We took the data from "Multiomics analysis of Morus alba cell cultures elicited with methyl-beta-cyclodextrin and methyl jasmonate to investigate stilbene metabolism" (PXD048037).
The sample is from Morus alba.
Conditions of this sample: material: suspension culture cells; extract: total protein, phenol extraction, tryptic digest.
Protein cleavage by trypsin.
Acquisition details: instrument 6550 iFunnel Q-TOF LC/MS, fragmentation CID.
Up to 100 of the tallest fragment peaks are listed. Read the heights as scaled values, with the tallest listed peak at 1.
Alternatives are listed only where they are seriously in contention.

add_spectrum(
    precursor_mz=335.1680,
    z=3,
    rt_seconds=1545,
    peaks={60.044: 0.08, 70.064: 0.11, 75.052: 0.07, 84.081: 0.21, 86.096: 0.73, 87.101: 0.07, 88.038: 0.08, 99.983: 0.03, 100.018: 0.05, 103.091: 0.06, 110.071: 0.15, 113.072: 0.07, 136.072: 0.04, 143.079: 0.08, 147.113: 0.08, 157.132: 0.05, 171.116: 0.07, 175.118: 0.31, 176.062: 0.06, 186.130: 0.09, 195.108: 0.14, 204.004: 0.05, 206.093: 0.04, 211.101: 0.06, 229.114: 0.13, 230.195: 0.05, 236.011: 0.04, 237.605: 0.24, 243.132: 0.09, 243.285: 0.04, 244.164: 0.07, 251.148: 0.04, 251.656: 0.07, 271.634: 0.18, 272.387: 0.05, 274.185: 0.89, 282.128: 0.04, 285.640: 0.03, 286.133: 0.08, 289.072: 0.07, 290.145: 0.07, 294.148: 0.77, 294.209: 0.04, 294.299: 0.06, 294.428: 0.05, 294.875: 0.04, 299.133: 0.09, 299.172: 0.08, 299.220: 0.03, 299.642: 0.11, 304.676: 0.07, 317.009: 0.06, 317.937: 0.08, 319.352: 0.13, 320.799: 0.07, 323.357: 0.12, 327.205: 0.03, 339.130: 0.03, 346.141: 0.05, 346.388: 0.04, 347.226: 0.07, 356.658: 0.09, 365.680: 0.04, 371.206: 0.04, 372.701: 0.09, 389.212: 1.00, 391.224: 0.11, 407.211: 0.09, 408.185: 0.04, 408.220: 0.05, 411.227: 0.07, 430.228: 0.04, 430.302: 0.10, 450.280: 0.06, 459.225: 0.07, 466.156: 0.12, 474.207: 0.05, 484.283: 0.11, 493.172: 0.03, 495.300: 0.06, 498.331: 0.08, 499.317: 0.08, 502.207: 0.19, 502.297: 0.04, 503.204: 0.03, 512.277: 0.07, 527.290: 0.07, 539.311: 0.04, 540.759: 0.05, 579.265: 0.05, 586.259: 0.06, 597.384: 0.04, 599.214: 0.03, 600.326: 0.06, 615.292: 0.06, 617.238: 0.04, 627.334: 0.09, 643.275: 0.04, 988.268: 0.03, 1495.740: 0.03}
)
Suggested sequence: SGHGYLDVR - highly likely
PTMs: none
Elemental formula: C43H66N14O14
Share of listed intensity explained: 39%
Residues the ladder does not order: S1-G2, H3-Y5
Matched peaks: 60.044 a1, 86.096 immonium L/I, 88.038 immonium D, 110.071 immonium H, 175.118 y1, 195.108 y3²⁺, 251.656 y4²⁺, 274.185 y2, 356.658 b7-H2O²⁺, 371.206 y3-H2O, 389.212 y3, 430.228 y7²⁺, 474.207 a5, 484.283 y4-H2O, 502.207 b5, 502.297 y4, 615.292 b6